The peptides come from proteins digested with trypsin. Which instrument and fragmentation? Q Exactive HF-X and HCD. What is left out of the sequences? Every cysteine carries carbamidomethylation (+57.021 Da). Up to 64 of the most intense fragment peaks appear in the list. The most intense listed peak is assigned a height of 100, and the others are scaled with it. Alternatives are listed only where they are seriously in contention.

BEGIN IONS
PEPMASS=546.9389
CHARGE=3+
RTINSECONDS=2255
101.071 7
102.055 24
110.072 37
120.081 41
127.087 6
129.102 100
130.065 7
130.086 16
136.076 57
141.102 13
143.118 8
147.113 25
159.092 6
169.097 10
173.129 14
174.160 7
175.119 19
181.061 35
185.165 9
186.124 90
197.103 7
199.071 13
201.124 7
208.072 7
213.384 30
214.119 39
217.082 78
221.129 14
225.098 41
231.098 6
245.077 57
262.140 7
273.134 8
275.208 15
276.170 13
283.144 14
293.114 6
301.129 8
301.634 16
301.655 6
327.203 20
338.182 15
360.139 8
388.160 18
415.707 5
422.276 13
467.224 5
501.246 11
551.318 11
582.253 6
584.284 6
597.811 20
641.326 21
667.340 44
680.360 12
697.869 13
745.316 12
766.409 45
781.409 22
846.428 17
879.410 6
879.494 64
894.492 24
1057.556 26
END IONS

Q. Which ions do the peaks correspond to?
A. 102.055 [E immonium], 110.072 [H immonium], 120.081 [F immonium], 129.102 [y1-18], 130.086 [y1-17], 136.076 [Y immonium], 147.113 [y1], 217.082 [a2], 245.077 [b2], 275.208 [y2], 338.182 [int(ISH)], 360.139 [int(TEE)], 388.160 [int(SHY)], 422.276 [y3], 501.246 [int(ISHY)], 551.318 [y4], 582.253 [b5], 597.811 [y9^2], 641.326 [y10^2], 680.360 [y5], 697.869 [y11^2], 745.316 [b6], 781.409 [y6], 894.492 [y7], 1057.556 [y8]

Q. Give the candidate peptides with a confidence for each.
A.
#1 DEISHYLTEEFKK | high
Looks chimeric with: NVLVSLYER, charge 2, m/z 546.81; its peaks: 175.119 [y1], 214.119 [b2], 327.203 [b3], 467.224 [y3], 667.340 [y5], 766.409 [y6], 879.494 [y7]